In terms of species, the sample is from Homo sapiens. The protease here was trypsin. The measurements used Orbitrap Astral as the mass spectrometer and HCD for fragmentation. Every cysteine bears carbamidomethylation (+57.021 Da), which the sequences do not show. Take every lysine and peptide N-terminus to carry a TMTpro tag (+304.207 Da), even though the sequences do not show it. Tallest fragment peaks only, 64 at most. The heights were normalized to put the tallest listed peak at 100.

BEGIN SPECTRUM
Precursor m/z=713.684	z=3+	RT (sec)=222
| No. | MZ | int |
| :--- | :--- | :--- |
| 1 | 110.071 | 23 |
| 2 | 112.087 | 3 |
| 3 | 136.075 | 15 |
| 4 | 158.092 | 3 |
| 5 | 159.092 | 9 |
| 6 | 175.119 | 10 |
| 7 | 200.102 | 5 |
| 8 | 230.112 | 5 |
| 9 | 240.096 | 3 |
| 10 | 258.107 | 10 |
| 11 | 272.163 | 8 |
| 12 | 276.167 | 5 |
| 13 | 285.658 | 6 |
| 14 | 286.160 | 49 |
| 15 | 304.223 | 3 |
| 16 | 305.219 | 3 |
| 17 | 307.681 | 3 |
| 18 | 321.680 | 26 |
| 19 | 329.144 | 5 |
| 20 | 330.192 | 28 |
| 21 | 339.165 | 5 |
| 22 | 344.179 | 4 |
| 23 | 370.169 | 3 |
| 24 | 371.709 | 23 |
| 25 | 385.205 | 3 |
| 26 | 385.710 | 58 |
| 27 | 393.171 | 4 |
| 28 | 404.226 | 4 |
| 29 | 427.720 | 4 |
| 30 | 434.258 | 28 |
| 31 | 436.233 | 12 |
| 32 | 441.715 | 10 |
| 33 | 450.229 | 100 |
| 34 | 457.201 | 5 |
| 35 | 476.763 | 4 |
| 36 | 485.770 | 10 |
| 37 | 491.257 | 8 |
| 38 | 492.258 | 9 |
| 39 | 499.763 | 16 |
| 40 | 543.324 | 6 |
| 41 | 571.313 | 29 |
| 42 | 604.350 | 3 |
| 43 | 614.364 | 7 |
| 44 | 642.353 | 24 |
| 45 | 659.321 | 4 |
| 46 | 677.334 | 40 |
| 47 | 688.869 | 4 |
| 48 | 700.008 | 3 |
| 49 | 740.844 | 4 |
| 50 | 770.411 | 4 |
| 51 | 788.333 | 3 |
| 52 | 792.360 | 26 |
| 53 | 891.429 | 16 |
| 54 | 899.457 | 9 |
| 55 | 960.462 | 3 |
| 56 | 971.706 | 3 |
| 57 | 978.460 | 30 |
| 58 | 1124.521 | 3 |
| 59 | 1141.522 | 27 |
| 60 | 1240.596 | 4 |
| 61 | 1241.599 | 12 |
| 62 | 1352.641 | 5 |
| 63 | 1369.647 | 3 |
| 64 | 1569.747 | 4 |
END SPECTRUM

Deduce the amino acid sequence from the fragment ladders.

Precursor m/z 713.684, charge 3+, neutral mass 2138.030 Da.

y series, read from the C-terminus, beginning at water plus a proton (19.018):
y1 175.119: +156.101 = R
y2 276.167: +101.048 = T
y3 404.226: +128.059 = Q
y4 491.257: +87.031 = S
y5 677.334: +186.077 = W
y6 792.360: +115.026 = D
y7 891.429: +99.069 = V
y8 978.460: +87.031 = S
y9 1141.522: +163.062 = Y
y10 1240.596: +99.074 = V
y11 1369.647: +129.051 = E
Step from the final y ion to the whole peptide (MH+): 769.39 = a gap that this step does not resolve

b ladder, starting at 1.007 for a proton, read from the N-terminus:
b1 434.258: +433.251 = E with the terminal +304.21
b2 571.313: +137.055 = H
b3 642.353: +71.040 = A
b4 770.411: +128.058 = Q
b5 899.457: +129.046 = E

The peptide that matches is EHAQEVYSVDWSQTR, with a calculated mass of 2138.035 Da.

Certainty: 99%
Assigned peaks: 175.119 is y1 | 276.167 is y2 | 404.226 is y3 | 491.257 is y4 | 677.334 is y5 | 792.360 is y6 | 891.429 is y7 | 978.460 is y8 | 1141.522 is y9 | 1240.596 is y10 | 1369.647 is y11 | 434.258 is b1 | 571.313 is b2 | 286.160 is b2^2+ | 642.353 is b3 | 321.680 is b3^2+ | 770.411 is b4 | 385.710 is b4^2+ | 899.457 is b5 | 450.229 is b5^2+ | 499.763 is b6^2+ | 158.092 is y1-NH3 | 659.321 is y5-H2O | 960.462 is y8-H2O | 740.844 is y12-NH3^2+ | 441.715 is b5-NH3^2+ | 543.324 is a2 | 614.364 is a3 | 200.102 is internal-AQ | 230.112 is internal-QT | 240.096 is internal-QE-H2O | 258.107 is internal-QE | 329.144 is internal-AQE | 110.071 is immonium H | 112.087 is immonium R-NH3 | 136.075 is immonium Y | 159.092 is immonium W